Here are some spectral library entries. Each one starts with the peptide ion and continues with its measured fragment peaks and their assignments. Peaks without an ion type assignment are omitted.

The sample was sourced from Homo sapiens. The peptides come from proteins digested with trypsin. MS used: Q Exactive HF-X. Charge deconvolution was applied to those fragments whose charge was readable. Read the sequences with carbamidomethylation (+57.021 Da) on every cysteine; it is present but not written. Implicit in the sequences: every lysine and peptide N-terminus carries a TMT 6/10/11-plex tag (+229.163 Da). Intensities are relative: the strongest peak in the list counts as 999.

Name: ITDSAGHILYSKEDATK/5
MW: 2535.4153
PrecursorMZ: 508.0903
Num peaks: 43
102.055 77 imm. E
110.072 826 imm. H
136.076 302 imm. Y
167.093 72 internal-GH-CO
195.088 79 internal-GH
223.156 55 internal-HI-CO
230.171 812 cleaved tag
239.166 44 y2²⁺
251.151 43 internal-HI
266.125 43 internal-AGH
308.172 37 internal-GHI
315.260 45 a1
343.255 113 b1
353.159 44 internal-SAGH
376.277 669 y1
426.289 83 b2-H2O
444.303 56 b2
477.325 373 y2
487.309 69 internal-KE
530.351 99 y3-H2O
548.362 85 y3
559.330 230 b3
602.336 62 internal-KED
608.363 37 internal-YSK
645.379 52 y4-H2O
646.361 84 b4
663.389 39 y4
689.368 115 internal-SKED
717.400 90 b5
721.448 54 internal-LYSK
737.402 49 internal-YSKE
756.411 45 b6-H2O
774.422 637 b6
883.486 468 a7
893.470 90 b7-H2O
911.481 999 b7
996.570 67 a8
1024.565 326 b8
1137.649 171 b9
1218.712 128 y7-H2O
1381.777 76 y8-H2O
1494.861 60 y9-H2O
1726.995 43 b12-H2O
Assignment confidence: 99%

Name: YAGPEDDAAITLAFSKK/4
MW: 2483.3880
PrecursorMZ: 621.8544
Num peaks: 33
120.081 230 imm. F
136.076 78 imm. Y
187.145 163 internal-IT-CO
197.129 74 internal-IT-H2O
215.140 130 internal-IT
227.103 75 internal-PE
230.171 499 cleaved tag
231.062 66 internal-DD
268.166 65 internal-AIT-H2O
286.177 74 internal-AIT
342.130 54 internal-PED
376.277 317 y1
393.234 161 b1
457.158 100 internal-PEDD
464.272 259 b2
521.294 804 b3
618.346 140 b4
719.396 59 a5
733.535 88 y2
747.389 441 b5
820.567 232 y3
862.417 230 b6
959.433 71 b7-H2O
967.636 562 y4
977.444 642 b7
1038.674 921 y5
1048.482 293 b8
1091.523 53 a9
1119.519 327 b9
1151.758 536 y6
1252.806 999 y7
1365.892 298 y8
1436.929 114 y9
Assignment confidence: 99%

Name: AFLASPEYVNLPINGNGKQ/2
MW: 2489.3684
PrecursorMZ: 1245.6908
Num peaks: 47
136.076 44 imm. Y
227.103 87 internal-PE
230.171 757 cleaved tag
273.213 203 a1
301.208 559 b1
314.135 36 internal-SPE
325.188 33 internal-NLP
377.183 37 internal-YVN
390.167 104 internal-PEY
415.287 26 internal-GK
420.282 195 a2
448.277 886 b2
489.235 46 internal-PEYV
504.335 94 y2
533.366 194 a3
561.360 999 b3
603.278 51 internal-PEYVN
604.403 91 a4
632.398 879 b4
675.401 83 y4
691.435 153 a5
701.421 105 b5-H2O
716.362 58 internal-PEYVNL
719.431 700 b5
732.422 256 y5
829.439 73 y6-NH3
846.465 287 y6
917.531 53 a7
945.527 223 b7
959.549 31 y7
1039.577 200 y8-NH3
1056.602 852 y8
1080.595 92 a8
1108.590 194 b8
1152.661 29 y9-NH3
1169.687 127 y9
1179.667 32 a9
1207.659 127 b9
1266.704 51 y10-NH3
1283.729 126 y10
1293.704 45 a10
1321.701 192 b10
1382.797 50 y11
1434.785 100 b11
1754.931 36 y14-NH3
1771.955 68 y14
2490.378 86 precursor
Assignment confidence: 95%